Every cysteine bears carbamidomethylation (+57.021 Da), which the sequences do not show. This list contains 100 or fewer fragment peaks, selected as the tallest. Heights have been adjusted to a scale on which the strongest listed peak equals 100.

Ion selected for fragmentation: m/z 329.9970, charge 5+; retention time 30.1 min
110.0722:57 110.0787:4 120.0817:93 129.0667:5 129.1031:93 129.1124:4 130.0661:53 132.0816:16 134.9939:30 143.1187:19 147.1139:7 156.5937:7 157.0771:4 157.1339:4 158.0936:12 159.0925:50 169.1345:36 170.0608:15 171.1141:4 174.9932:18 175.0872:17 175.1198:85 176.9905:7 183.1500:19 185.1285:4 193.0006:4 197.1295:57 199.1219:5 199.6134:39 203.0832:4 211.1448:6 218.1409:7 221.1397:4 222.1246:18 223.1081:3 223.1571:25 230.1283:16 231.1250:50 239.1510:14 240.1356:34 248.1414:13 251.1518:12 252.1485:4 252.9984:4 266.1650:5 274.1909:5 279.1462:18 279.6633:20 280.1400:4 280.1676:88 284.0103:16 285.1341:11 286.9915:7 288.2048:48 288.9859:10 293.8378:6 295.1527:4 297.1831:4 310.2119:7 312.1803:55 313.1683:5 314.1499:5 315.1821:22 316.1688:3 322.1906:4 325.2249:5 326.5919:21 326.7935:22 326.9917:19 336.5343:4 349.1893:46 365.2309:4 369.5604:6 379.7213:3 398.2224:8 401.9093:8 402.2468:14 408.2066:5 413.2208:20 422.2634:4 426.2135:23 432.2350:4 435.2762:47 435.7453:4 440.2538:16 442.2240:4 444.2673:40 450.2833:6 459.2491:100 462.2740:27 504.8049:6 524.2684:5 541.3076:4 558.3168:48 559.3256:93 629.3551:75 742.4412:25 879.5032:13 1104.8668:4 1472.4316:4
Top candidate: QKWPVKHIAVFHR [almost certain, 99%]
Modified residues: none
Molecular formula: C79H120N24O15
Calculated monoisotopic mass: 1644.9365 Da
Precursor error: +7.3 ppm
Explained intensity: 52%
Measured neutral mass: 1644.949 Da
Ion assignments: [(175.1198, "y1"), (312.1803, "y2"), (156.5937, "y2++"), (459.2491, "y3"), (230.1283, "y3++"), (558.3168, "y4"), (279.6633, "y4++"), (629.3551, "y5"), (315.1821, "y5++"), (742.4412, "y6"), (879.5032, "y7"), (440.2538, "y7++"), (293.8378, "y7+++"), (336.5343, "y8+++"), (369.5604, "y9+++"), (401.9093, "y10+++"), (222.1246, "b3++"), (158.0936, "y1-NH3"), (295.1527, "y2-NH3"), (442.2240, "y3-NH3"), (239.1510, "b2-H2O"), (240.1356, "b2-NH3"), (426.2135, "b3-NH3"), (326.5919, "parent-NH3^5"), (143.1187, "int. AV-CO"), (157.1339, "int. IA-CO"), (169.1345, "int. PV-CO"), (171.1141, "int. AV"), (185.1285, "int. IA"), (197.1295, "int. PV"), (223.1571, "int. HI-CO"), (251.1518, "int. HI"), (266.1650, "int. KH"), (285.1341, "int. FH"), (322.1906, "int. HIA"), (325.2249, "int. PVK"), (365.2309, "int. VKH"), (450.2833, "int. KHIA"), (110.0722, "imm(H)"), (120.0817, "imm(F)"), (159.0925, "imm(W)"), (326.7935, "parent-NH3^5 M+1"), (326.9917, "parent-NH3^5 M+2")]

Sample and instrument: Source organism: Homo sapiens. For digestion, trypsin was used. Fragmentation was done with HCD.